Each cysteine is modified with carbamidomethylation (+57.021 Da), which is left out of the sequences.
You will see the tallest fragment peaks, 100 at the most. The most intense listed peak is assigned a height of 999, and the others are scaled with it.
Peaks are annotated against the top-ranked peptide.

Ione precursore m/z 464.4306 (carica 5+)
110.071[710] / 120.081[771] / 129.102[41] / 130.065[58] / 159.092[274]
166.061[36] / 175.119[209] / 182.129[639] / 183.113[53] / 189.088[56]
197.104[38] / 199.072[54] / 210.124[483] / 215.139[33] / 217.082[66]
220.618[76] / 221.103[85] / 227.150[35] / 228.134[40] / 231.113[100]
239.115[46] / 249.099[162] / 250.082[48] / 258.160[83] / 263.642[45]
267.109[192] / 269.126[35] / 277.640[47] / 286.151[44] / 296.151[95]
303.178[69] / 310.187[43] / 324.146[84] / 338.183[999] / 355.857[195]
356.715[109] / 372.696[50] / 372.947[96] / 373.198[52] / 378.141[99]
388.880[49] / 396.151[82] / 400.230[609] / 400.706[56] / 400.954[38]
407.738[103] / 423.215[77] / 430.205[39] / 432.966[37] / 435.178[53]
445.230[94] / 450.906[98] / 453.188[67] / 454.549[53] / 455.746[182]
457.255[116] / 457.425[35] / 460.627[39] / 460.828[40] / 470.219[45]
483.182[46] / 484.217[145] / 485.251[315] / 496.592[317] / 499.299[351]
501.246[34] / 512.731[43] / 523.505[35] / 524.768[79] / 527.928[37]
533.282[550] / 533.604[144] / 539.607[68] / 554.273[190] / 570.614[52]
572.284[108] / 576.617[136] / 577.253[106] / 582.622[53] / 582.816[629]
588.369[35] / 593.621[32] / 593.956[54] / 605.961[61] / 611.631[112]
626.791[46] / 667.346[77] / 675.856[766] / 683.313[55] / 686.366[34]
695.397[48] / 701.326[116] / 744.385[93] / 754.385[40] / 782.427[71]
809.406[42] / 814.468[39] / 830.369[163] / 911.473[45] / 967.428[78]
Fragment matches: 120.081 -> imm(F), 675.856 -> y11^2, 110.071 -> imm(H), 582.816 -> y10^2, 400.230 -> y7^2, 533.282 -> y9^2, 499.299 -> y4, 496.592 -> y12^3, 159.092 -> imm(W), 175.119 -> y1, 355.857 -> y9^3, 267.109 -> EH internal, 455.746 -> y8-H2O^2, 249.099 -> EH-H2O internal, 611.631 -> y15^3, 356.715 -> y6^2, 378.141 -> EEH-H2O internal, 450.906 -> y11^3, 296.151 -> HW-CO internal, 744.385 -> y12^2, 324.146 -> HW internal, 396.151 -> EEH internal, 524.768 -> y9-NH3^2, 667.346 -> y11-NH3^2, 423.215 -> HWV internal, 782.427 -> y7-NH3, 303.178 -> y2, 539.607 -> y13^3, 453.188 -> EHW internal, 217.082 -> SE internal, 189.088 -> SE-CO internal, 199.072 -> SE-H2O internal, 435.178 -> EHW-H2O internal, 582.622 -> y14^3, 183.113 -> a2, 388.880 -> y10^3, 695.397 -> y6-NH3, 483.182 -> SEEH internal, 239.115 -> EH-CO internal, 911.473 -> y8-NH3, 286.151 -> y2-NH3, 228.134 -> VQ internal, 460.828 -> parent-H2O^5, 430.205 -> ESGR internal
Suggested sequence: (-17.03)-QVQFSEEHWVHESGRPVQR
Conf.: 90%
Modifications: cyclisation to pyroglutamate on the N-terminus; Elemental formula: C102H148N32O31; Theoretical neutral mass: 2317.0988 Da; Explained intensity: 57%; From protein: Basement membrane-specific heparan sulfate proteoglycan core protein (HSPG2, P98160); Protein positions: 661-679; Taxon: Homo sapiens; Precursor neutral mass: 2317.117 Da

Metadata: Organism: Homo sapiens. Recorded for this sample: clinical group: histologically normal; time: adult; material: urinary bladder; extract: basic reversed-phase peptide fractionation; method: basic reversed-phase fractionation, LTQ Orbitrap Elite; fraction: 05. The proteins underwent trypsin digestion. For these spectra the fragmentation method was HCD.